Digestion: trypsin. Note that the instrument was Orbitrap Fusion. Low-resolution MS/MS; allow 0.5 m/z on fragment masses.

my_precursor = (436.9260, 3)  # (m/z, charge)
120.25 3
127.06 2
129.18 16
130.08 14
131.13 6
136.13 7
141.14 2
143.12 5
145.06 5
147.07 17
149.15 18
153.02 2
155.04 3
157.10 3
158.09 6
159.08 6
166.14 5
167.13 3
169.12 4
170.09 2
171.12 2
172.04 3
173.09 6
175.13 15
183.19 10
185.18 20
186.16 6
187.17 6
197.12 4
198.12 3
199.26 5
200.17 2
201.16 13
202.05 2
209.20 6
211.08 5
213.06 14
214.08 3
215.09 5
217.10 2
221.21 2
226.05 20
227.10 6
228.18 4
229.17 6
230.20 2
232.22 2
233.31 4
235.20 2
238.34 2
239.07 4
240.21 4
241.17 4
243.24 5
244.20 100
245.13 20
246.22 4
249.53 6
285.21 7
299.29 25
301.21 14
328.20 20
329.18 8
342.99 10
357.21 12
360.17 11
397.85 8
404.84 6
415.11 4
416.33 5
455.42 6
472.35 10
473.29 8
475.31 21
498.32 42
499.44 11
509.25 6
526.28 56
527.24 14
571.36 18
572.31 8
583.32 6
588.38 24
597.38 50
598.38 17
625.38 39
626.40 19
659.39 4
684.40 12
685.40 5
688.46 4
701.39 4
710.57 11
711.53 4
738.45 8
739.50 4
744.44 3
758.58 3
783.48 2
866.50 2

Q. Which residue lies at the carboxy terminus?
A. Residue: lysine (K).

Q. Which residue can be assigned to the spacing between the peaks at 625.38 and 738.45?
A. Gap: 113.07 | Match: leucine or isoleucine (L/I) | Residue mass: 113.08

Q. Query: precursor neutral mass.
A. From (m/z − 1.00728) × 3 we get 1307.756 Da.

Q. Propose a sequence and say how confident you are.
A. SGRPGAVLVDIPK
Confidence in the match: 0.99

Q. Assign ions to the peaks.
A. b2-18 127.06 | y1-18 129.18 | b2 145.06 | y1 147.07 | y2 244.20 | b3 301.21 | y6(2+) 342.99 | y3 357.21 | y4 472.35 | b6 526.28 | b6 M+1 527.24 | y5 571.36 | y5 M+1 572.31 | b7 625.38 | b7 M+1 626.40 | y6 684.40 | y6 M+1 685.40 | b8 738.45 | b8 M+1 739.50 | y7 783.48